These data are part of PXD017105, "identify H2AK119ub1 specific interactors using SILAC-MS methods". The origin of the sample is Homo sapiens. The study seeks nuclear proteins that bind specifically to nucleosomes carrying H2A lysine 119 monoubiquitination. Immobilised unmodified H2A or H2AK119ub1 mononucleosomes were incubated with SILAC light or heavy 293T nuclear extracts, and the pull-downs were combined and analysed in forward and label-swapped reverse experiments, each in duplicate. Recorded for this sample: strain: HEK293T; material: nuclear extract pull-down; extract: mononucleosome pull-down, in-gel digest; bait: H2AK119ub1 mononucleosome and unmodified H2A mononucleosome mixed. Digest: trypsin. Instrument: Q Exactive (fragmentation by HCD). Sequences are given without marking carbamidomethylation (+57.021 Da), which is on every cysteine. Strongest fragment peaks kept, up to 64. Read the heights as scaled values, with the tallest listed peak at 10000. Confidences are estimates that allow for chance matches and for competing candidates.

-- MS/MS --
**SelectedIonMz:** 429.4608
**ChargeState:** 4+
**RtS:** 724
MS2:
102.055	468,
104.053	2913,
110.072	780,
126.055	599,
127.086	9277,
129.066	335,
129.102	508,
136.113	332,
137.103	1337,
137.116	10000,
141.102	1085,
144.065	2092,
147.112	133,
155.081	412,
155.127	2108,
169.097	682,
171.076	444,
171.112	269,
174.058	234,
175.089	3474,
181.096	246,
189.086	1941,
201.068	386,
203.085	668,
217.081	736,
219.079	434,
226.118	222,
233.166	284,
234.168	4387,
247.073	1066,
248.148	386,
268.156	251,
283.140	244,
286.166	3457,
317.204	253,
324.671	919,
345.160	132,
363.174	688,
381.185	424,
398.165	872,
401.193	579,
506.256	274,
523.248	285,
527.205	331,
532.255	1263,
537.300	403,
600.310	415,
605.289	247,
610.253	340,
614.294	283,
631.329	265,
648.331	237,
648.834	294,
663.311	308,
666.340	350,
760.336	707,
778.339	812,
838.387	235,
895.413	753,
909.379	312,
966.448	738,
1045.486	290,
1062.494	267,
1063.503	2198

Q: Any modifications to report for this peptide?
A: Yes, the peptide bears a heavy SILAC label on K6, a heavy SILAC label on K13 and a heavy SILAC label on K16.

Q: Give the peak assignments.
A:
y1	155.127
y2	286.166
y3	401.193
y4	537.300
y5	666.340
y7	838.387
y8	895.413
y9	966.448
y10	1063.503
y10 2+	532.255
y11 2+	600.310
y12 2+	648.834
b2	203.085
y1-H2O	137.116
y2-H2O	268.156
y5-H2O	648.331
y5-H2O 2+	324.671
y10-H2O	1045.486
y10-H2O 2+	523.248
a2	175.089
PAG internal	226.118
PAGG internal	283.140
DEK[Label:13C(6)15N(2)]-H2O internal	363.174
DEK[Label:13C(6)15N(2)] internal	381.185
PAGGD internal	398.165
PAGGDE internal	527.205
imm. E	102.055
imm. M	104.053

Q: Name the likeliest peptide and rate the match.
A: AMDTPK[Label:13C(6)15N(2)]PAGGDEK[Label:13C(6)15N(2)]DMK[Label:13C(6)15N(2)] 0.99

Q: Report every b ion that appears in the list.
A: b2.

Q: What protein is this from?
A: Proliferation marker protein Ki-67 (MKI67, P46013), residues 2265 to 2280.

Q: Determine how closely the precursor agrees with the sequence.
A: Theoretical m/z 429.4605; mass error +0.8 ppm.

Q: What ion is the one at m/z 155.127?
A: m/z 155.127 is y1: the last residue (K), charge 1+.